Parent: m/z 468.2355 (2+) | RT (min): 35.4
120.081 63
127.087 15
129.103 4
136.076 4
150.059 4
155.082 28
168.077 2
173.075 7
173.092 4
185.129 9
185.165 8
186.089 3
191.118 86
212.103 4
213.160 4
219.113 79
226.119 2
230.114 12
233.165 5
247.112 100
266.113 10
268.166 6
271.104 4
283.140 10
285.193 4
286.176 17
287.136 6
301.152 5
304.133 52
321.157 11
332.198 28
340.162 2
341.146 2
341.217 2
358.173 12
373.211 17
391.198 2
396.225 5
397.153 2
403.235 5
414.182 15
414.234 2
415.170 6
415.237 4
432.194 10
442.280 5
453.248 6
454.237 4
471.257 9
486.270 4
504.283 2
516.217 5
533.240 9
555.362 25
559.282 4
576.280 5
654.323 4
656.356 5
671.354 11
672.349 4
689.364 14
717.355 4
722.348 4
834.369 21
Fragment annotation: 150.06 is y1 +M | 247.11 is y2 +P | 304.13 is y3 +G | 432.19 is y4 +Q | 533.24 is y5 +T | 717.36 is y7 +IA | 219.11 is b2 +AF | 332.20 is b3 +I | 403.24 is b4 +A | 504.28 is b5 +T | 689.36 is b7 +QG | 414.18 is y4-H2O | 415.17 is y4-NH3 | 516.22 is y5-NH3 | 486.27 is b5-H2O | 671.35 is b7-H2O | 191.12 is a2 | 127.09 is int. GP-CO | 155.08 is int. GP | 173.09 is int. AT | 185.13 is int. IA | 186.09 is int. QG | 212.10 is int. TQ-H2O | 230.11 is int. TQ | 268.17 is int. IAT-H2O | 283.14 is int. QGP | 286.18 is int. IAT | 287.14 is int. TQG | 301.15 is int. ATQ | 358.17 is int. ATQG | 414.23 is int. IATQ | 120.08 is immonium F
Peptide call: AFIATQGPM, very strong
Formula: C42H66N10O12S | Calculated mass: 934.4582 Da | Precursor error: -1.9 ppm | Matched intensity: 76% | Bonds covered: 7 of 8 | Protein: Receptor-type tyrosine-protein phosphatase R (PTPRR, Q15256) | Stretches of unproven order: A1-F2

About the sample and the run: organism=Homo sapiens. Fragmentation | HCD.